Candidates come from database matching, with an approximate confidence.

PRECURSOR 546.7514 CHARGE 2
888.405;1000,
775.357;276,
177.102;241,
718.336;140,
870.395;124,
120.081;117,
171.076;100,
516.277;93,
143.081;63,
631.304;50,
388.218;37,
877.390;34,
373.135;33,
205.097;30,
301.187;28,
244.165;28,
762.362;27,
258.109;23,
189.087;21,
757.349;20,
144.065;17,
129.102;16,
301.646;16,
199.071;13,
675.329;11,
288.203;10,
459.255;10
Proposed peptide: GFP(+15.99)GSDGASGPK
Conf.: 90%
Monoisotopic mass: 1091.4884 Da; Precursor mass error: -0.1 ppm; Matched intensity: 94%; Bonds covered: 9 of 11; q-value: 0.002
Matched peaks:
| m/z | ion |
|---|---|
| 120.081 | imm(F) |
| 129.102 | y1-H2O |
| 143.081 | int P(+15.99)G-CO |
| 171.076 | int P(+15.99)G |
| 177.102 | a2 |
| 205.097 | b2 |
| 244.165 | y2 |
| 258.109 | int P(+15.99)GS |
| 301.187 | y3 |
| 373.135 | int P(+15.99)GSD |
| 388.218 | y4 |
| 459.255 | y5 |
| 516.277 | y6 |
| 631.304 | y7 |
| 718.336 | y8 |
| 757.349 | y9-H2O |
| 775.357 | y9 |
| 870.395 | y10-H2O |
| 888.405 | y10 |

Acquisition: The sample originates from Xenopus laevis. Recorded for this sample: material: calvaria bone (frontoparietal); time: stage NF60 (metamorphic tadpole). Cleavage enzyme: trypsin. The spectra were recorded on Q Exactive HF-X. Fragments with a clear isotope pattern were recalculated as singly charged ions.